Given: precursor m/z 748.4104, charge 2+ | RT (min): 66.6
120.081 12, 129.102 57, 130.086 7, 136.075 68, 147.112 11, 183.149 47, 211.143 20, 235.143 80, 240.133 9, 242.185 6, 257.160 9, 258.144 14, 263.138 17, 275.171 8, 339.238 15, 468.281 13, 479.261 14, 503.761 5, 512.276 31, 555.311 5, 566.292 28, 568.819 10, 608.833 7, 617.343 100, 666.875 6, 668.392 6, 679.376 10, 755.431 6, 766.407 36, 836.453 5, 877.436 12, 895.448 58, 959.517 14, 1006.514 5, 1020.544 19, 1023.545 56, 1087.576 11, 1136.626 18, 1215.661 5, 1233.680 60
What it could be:
  YVPLKESISGFQK	99%
Modifications: none
Molecular formula: C70H110N16O20
Monoisotopic mass: 1494.8082 Da
Share of listed intensity explained: 93%
Bonds covered: 11 of 12
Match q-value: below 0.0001
Residues whose order the peaks leave open: G10-F11
Marked peaks: 147.112 = y1 | 275.171 = y2 | 479.261 = y4 | 566.292 = y5 | 679.376 = y6 | 766.407 = y7 | 895.448 = y8 | 1023.545 = y9 | 512.276 = y9++ | 1136.626 = y10 | 568.819 = y10++ | 1233.680 = y11 | 617.343 = y11++ | 666.875 = y12++ | 263.138 = b2 | 129.102 = y1-H2O | 130.086 = y1-NH3 | 257.160 = y2-H2O | 258.144 = y2-NH3 | 877.436 = y8-H2O | 1006.514 = y9-NH3 | 503.761 = y9-NH3++ | 1215.661 = y11-H2O | 608.833 = y11-NH3++ | 235.143 = a2 | 183.149 = int PL-CO | 211.143 = int PL | 242.185 = int LK | 339.238 = int PLK | 468.281 = int PLKE | 555.311 = int PLKES | 668.392 = int PLKESI | 120.081 = imm(F) | 136.075 = imm(Y)

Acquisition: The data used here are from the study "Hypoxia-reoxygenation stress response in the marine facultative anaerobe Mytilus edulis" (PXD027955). The biological material was derived from Mytilus edulis. Experimental condition: material: digestive gland mitochondria; extract: phosphoprotein enrichment; treatment: hypoxia-reoxygenation (10 min anoxia, 15 min reoxygenation). Peptides were produced with trypsin as the protease. These spectra were measured on Q Exactive.